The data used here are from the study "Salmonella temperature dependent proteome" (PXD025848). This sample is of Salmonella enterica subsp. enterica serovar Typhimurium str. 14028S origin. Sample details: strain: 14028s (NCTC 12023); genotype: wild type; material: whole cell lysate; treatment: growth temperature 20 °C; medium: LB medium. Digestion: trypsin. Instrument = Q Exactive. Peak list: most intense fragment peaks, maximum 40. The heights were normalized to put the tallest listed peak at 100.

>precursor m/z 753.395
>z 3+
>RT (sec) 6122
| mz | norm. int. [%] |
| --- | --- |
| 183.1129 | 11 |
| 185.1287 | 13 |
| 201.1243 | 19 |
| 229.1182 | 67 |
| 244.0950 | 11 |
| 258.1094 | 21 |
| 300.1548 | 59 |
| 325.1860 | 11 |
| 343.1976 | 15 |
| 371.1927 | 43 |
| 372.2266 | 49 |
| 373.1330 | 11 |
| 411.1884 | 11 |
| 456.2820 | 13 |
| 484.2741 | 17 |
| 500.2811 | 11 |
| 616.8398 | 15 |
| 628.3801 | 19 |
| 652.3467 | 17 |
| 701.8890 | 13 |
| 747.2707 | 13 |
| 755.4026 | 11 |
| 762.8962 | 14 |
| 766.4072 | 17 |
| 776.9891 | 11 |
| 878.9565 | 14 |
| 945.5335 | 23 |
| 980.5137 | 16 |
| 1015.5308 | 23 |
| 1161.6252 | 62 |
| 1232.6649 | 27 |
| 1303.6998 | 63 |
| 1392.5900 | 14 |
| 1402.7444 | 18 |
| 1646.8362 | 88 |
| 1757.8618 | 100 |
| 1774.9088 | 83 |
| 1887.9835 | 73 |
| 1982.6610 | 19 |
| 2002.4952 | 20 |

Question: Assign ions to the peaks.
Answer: 185.13 internal AL; 201.12 a(2); 229.12 b(2); 244.10 internal QD; 258.11 internal DAA; 300.15 b(3); 343.20 a(4); 371.19 b(4); 372.23 y(4); 373.13 internal QDE; 456.28 a(5); 484.27 b(5); 500.28 y(5); 616.84 y(12)^2; 628.38 y(6); 652.35 y(13)^2; 701.89 y(14)^2; 766.41 y(15)^2; 878.96 y(17)-H2O^2; 1015.53 y(20)^2; 1161.63 y(11); 1232.66 y(12); 1303.70 y(13); 1646.84 y(16); 1757.86 y(17)-NH3; 1774.91 y(17); 1887.98 y(18)

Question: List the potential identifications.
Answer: LDAALQDEVAASEGFLKQPAGK (near certain, 99%)

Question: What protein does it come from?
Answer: Lysine/arginine/ornithine-binding periplasmic protein (argT, P02911, Salmonella typhimurium), residues 177 to 198 (other genes whose proteins hold it: 7).

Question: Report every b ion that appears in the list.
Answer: b2, b3, b4 and b5.